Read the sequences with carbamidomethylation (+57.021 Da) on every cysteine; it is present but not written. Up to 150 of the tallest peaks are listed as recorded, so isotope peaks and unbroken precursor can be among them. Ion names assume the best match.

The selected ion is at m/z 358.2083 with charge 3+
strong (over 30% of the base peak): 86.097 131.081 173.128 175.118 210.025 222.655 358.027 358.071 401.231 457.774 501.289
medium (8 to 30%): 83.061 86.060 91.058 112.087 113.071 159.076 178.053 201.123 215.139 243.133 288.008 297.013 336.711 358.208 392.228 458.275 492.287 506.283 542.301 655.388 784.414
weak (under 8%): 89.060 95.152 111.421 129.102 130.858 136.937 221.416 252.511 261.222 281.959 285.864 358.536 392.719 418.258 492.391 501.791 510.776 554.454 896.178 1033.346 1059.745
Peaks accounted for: y_1 at 175.118 | y_3²⁺ at 222.655 | y_5²⁺ at 336.711 | y_6²⁺ at 401.231 | y_7²⁺ at 457.774 | y_8²⁺ at 501.289 | b_2 at 159.076 | y_4-NH3 at 542.301 | y_5-NH3 at 655.388 | y_6-H2O²⁺ at 392.228 | y_6-NH3²⁺ at 392.719 | y_8-H2O²⁺ at 492.287 | a_2 at 131.081 | parent³⁺ at 358.208 | internal-SL-CO at 173.128 | internal-SL at 201.123 | internal-LE-CO at 215.139 | internal-LE at 243.133 | immonium L/I at 86.097 | immonium R-NH3 at 112.087 | y_7²⁺ isotope at 458.275 | y_8²⁺ isotope at 501.791
Proposed sequence: ASLELDRIR [0.99]
Mods: none
Molecular formula: C45H81N15O15
Calculated monoisotopic mass: 1071.6037 Da
Error: -0.5 ppm
Explained intensity: 63%
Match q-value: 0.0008
Observed mass: 1071.603 Da
Residues the ladder does not order: L5-D6, R7-I8

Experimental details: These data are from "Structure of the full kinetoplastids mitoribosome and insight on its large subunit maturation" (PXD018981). The study covers Leishmania tarentolae and Trypanosoma cruzi cruzi. Digest: trypsin. Acquired on Q Exactive.